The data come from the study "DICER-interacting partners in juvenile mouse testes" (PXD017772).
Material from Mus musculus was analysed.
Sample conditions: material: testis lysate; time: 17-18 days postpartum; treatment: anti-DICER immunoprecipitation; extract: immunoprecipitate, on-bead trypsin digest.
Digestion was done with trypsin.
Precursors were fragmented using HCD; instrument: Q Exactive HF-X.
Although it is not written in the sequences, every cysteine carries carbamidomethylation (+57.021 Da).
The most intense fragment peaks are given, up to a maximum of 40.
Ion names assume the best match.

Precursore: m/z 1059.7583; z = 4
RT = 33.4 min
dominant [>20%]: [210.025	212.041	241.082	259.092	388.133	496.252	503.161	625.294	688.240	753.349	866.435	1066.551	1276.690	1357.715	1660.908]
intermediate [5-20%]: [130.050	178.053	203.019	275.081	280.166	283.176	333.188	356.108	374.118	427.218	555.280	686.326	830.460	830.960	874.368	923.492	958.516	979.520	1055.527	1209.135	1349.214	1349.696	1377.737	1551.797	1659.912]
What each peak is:
- 130.050: b1
- 241.082: b2-H2O
- 259.092: b2
- 275.081: int. GCG
- 283.176: int. PGK
- 333.188: y3
- 356.108: int. EED-H2O
- 374.118: int. EED
- 388.133: b3
- 427.218: int. PSIE
- 496.252: y4
- 503.161: b4
- 555.280: int. PSIEQ
- 625.294: y5
- 688.240: b6
- 753.349: y6
- 830.460: y15++
- 830.960: y15++ 13C
- 866.435: y7
- 958.516: y18++
- 979.520: y8
- 1066.551: y9
- 1209.135: y22++
- 1276.690: y11
- 1357.715: y25++
- 1377.737: y12
- 1659.912: y15
- 1660.908: y15 13C
Candidate sequences:
1) (ac)-SEEDQGSGTTTGCGLPSIEQMLAANPGKTPISLLQEYGTR | fairly high
Elemental formula: C177H287N49O67S2
Share of listed intensity explained: 80%
Backbone bonds with an ion: 18 of 39
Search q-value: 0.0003
From protein: RISC-loading complex subunit TARBP2 (Tarbp2, P97473)
Position in protein: 2-41
Protein's organism: Mus musculus
Observed mass: 4235.004 Da